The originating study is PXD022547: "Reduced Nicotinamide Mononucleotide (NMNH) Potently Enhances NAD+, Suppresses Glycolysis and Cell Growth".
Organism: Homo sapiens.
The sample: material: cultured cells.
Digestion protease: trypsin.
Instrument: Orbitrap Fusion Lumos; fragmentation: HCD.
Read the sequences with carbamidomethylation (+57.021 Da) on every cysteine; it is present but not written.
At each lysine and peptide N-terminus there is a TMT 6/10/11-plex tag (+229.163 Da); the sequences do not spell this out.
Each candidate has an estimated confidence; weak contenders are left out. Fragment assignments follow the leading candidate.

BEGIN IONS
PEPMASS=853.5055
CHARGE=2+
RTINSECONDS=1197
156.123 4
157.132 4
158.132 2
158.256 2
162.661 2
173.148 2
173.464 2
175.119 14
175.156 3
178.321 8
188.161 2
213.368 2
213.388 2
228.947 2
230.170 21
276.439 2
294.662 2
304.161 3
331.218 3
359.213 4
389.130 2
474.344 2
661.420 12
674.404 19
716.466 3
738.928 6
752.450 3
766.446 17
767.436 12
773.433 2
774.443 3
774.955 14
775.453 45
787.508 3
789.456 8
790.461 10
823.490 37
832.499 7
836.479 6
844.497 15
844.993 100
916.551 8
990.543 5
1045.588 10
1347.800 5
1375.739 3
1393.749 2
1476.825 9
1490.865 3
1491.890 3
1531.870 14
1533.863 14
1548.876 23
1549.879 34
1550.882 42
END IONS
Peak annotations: y1+ = 175.12 | y2+ = 304.16 | y3+ = 661.42 | y4+ = 790.46 | y6+ = 990.54 | y7+ = 1347.80 | y7++ = 674.40 | b1+ = 359.21 | b2+ = 716.47 | b3+ = 787.51 | b4+ = 916.55 | b5+ = 1045.59 | b7++ = 766.45 | y4-NH3+ = 773.43 | a1+ = 331.22 | prec-H2O++ = 844.50 | prec-NH3++ = 844.99 | whole tag = 230.17
Best candidate: EKAEEKER
Confidence: 99%
Mods: only the fixed ones; Chemical formula: C65[13C]12H131N16[15N]3O23; Precursor mass error: -0.8 ppm; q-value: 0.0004; Organism: Homo sapiens; Measured neutral mass: 1704.996 Da; Residues whose order the peaks leave open: none